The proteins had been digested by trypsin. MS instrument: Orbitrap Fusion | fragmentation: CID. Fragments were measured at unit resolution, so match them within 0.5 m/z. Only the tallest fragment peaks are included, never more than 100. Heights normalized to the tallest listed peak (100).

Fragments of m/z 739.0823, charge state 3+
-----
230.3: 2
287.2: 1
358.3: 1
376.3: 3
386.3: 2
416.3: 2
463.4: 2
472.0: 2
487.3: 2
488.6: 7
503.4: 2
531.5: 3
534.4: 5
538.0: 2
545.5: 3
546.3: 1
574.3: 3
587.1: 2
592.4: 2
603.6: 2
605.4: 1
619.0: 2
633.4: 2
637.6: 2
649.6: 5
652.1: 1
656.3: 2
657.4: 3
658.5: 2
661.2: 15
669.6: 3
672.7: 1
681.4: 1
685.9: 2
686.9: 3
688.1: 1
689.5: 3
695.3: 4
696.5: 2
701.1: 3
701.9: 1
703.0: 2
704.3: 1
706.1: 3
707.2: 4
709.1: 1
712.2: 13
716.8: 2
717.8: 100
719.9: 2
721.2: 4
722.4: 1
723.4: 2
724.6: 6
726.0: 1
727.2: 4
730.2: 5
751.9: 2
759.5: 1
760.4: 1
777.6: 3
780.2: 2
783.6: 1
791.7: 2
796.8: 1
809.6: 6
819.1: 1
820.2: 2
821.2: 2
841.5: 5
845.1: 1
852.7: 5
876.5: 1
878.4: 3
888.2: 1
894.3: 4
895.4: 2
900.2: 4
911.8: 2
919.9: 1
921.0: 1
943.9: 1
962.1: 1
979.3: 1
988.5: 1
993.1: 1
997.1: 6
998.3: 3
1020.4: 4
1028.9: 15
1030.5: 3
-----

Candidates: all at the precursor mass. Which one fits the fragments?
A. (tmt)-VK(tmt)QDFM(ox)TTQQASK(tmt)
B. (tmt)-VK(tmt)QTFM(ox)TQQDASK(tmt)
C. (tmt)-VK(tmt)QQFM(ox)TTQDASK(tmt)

The answer is (tmt)-VK(tmt)QQFM(ox)TTQDASK(tmt), option C.

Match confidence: 0.99
Marked peaks: 376.3 y1+ | 534.4 y3+ | 619.0 b6++ | 637.6 y9++ | 649.6 y4+ | 777.6 y5+